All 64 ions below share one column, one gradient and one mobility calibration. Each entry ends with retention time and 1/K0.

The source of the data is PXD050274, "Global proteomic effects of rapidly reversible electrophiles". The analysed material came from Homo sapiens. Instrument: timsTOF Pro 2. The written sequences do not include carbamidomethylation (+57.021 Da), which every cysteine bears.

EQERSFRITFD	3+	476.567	31.1	0.718
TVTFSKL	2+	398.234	29.1	0.709
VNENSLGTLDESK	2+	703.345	25.0	0.952
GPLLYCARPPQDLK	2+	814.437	29.1	1.056
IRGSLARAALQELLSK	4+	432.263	36.8	0.777
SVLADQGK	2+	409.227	16.3	0.714
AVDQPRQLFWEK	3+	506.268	30.5	0.748
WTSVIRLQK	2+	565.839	28.4	0.878
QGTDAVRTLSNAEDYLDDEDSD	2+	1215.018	35.9	1.221
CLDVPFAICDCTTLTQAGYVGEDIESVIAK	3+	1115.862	52.3	1.118
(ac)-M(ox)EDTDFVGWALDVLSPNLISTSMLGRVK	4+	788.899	54.3	0.960
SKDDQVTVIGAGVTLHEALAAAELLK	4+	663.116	47.4	0.912
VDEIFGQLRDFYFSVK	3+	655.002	46.3	0.833
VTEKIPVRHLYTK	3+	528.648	20.3	0.814
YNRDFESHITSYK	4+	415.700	23.1	0.722
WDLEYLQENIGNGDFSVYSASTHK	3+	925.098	43.3	1.082
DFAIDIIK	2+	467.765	39.6	0.797
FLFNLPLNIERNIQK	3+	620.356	44.7	0.829
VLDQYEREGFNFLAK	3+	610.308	37.1	0.814
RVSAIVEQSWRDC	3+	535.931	26.8	0.818
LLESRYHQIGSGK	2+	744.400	19.3	1.010
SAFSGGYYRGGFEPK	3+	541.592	27.7	0.834
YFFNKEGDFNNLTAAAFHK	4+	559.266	36.3	0.816
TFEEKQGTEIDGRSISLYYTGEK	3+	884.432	30.9	0.985
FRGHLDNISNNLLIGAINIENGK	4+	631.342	39.2	0.906
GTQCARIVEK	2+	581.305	15.0	0.854
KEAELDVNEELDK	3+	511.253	25.1	0.744
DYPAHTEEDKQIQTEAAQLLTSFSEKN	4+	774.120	42.8	0.956
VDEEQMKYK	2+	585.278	17.2	0.859
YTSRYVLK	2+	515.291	20.3	0.828
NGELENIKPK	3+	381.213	20.1	0.714
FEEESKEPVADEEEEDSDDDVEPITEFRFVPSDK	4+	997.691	37.2	1.042
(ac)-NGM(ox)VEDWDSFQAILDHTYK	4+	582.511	42.2	0.803
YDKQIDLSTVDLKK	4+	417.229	27.1	0.714
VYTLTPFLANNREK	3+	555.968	34.0	0.850
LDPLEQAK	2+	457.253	24.5	0.776
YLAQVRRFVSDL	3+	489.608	36.7	0.732
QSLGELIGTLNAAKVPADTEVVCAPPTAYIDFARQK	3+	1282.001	45.1	1.262
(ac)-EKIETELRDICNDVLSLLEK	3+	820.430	51.5	0.916
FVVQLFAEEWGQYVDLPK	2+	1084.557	53.7	1.214
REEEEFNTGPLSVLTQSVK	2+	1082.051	39.9	1.178
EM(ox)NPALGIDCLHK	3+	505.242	27.5	0.802
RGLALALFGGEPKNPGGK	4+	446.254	32.3	0.749
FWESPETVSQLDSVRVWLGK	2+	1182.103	44.6	1.259
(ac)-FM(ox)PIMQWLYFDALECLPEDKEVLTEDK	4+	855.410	48.9	1.018
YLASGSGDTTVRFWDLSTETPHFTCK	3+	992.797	38.3	1.111
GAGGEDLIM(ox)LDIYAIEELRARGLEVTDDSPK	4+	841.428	49.1	1.001
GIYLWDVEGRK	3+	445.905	34.2	0.738
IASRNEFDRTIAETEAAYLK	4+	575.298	35.3	0.841
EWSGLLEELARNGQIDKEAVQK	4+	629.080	39.8	0.862
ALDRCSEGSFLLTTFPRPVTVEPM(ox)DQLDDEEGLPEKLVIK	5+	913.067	42.8	1.084
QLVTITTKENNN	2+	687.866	24.4	0.935
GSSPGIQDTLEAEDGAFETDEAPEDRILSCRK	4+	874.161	35.6	0.976
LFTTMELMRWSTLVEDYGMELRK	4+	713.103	51.1	0.889
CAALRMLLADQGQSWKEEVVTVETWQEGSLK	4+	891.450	45.7	1.052
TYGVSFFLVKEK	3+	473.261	36.8	0.776
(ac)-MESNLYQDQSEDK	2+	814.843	29.7	1.029
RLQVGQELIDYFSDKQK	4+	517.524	38.1	0.754
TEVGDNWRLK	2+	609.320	25.4	0.896
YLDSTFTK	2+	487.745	25.7	0.805
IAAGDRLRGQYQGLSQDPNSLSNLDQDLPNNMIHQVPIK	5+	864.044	37.7	1.057
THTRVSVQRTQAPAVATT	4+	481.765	18.6	0.822
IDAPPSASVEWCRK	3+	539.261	26.8	0.810
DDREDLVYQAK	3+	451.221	23.0	0.720